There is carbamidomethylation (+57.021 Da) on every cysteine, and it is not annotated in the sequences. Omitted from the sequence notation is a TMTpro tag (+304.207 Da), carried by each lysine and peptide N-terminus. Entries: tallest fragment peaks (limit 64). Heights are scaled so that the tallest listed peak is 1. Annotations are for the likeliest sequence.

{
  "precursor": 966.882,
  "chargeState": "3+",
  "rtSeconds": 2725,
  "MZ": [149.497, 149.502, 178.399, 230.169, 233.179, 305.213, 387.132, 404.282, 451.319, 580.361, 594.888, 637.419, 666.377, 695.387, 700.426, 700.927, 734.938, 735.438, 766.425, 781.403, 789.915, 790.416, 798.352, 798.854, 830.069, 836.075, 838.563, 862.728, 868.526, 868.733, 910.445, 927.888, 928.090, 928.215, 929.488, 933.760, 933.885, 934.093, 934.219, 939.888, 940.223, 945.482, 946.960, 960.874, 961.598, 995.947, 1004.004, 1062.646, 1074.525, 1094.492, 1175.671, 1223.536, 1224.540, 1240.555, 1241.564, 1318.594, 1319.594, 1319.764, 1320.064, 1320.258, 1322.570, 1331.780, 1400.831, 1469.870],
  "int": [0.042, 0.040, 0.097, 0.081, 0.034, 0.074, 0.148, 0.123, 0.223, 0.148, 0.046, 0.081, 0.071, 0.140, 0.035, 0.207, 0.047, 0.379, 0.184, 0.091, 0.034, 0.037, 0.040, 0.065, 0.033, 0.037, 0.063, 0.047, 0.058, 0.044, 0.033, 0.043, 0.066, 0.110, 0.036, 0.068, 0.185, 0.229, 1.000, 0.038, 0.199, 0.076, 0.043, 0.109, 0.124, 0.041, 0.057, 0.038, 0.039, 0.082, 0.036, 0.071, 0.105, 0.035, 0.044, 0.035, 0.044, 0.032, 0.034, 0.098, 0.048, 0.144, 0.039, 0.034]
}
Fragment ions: {"y1": 451.319, "y3": 637.419, "y6": 961.598, "y7": 1062.646, "y10": 1331.780, "b2": 838.563, "b5++": 594.888, "b7++": 700.927, "b8-H3PO4": 1469.870, "b8-H3PO4++": 735.438, "b17-H3PO4++": 1175.671, "parent-H3PO4+++": 934.219, "parent-H2O+++": 960.874, "whole tag": 305.213}
Likeliest peptide: TKPPRPDS[+79.9663]PATTPNISVK
Confidence: high
Modified residues: phosphorylation on S8
Calculated mass: 2897.6197 Da
Share of listed intensity explained: 41%
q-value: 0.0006
Source protein: ETS-related transcription factor Elf-1 (ELF1, P32519)
Protein positions: 180-197
Organism: Homo sapiens
Precursor neutral mass: 2897.624 Da
Order taken from the database: T1-K2, P3-R5, P6-D7, P9-T11, P13-I15, S16-V17

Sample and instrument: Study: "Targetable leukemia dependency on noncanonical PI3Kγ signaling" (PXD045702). The analysed material came from Homo sapiens. Urea lysis, reduction/alkylation, LysC/trypsin digestion, TMTpro-18plex labelling, Fe-NTA phosphopeptide enrichment (mini-phos), StageTip desalting; nanoLC on Accucore C18 column, Orbitrap Fusion Lumos with FAIMSpro, high-resolution MS2. Recorded for this sample: extract: phosphopeptide enrichment (Fe-NTA). Digestion protease: trypsin. Note that the data were acquired on Orbitrap Fusion Lumos with HCD fragmentation.